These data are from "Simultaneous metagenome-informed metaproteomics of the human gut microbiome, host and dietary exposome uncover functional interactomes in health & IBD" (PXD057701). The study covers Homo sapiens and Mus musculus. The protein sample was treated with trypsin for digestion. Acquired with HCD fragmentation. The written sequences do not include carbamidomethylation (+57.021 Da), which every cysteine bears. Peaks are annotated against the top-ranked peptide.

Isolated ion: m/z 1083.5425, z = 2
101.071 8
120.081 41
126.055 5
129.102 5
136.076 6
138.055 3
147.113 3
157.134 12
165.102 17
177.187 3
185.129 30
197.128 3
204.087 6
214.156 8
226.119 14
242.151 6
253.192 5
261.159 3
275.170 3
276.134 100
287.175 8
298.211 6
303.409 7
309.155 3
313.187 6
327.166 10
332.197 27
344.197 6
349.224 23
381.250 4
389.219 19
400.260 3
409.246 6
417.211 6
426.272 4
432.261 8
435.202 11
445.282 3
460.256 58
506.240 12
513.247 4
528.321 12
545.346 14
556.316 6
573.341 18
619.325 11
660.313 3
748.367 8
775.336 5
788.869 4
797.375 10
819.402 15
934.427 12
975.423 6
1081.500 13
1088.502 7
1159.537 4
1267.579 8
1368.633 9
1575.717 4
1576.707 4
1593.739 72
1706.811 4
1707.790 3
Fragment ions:
ion	m/z
int FQ	276.134
y13	1593.739
b4	460.256
immonium F	120.081
b2	185.129
b3	332.197
int LFQ	389.219
b5	573.341
y7	819.402
int PQ	226.119
a5	545.346
y9	1081.500
a2	157.134
y4	506.240
y8	934.427
y5	619.325
y3	435.202
int PQT	327.166
y13(2+)	797.375
y11	1368.633
int QI-CO	214.156
immonium Q	101.071
y10	1267.579
a4	432.261
y6	748.367
int QI	242.151
b5-NH3	556.316
y1-H2O	129.102
y13-NH3	1576.707
y14	1706.811
y13-H2O	1575.717
int PQTW	513.247
y1	147.113
int LF	261.159
int PQT-H2O	309.155
y2	275.170
int PQTWF	660.313
Best candidate: ALFQIPQTWFDAELACQK (prob. 99%)
Error: +4.1 ppm
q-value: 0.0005
Protein: Regenerating islet-derived protein 3-beta (Reg3b, P35230)
Organism: Mus musculus
Measured neutral mass: 2165.070 Da
Termini: one end was not made by the enzyme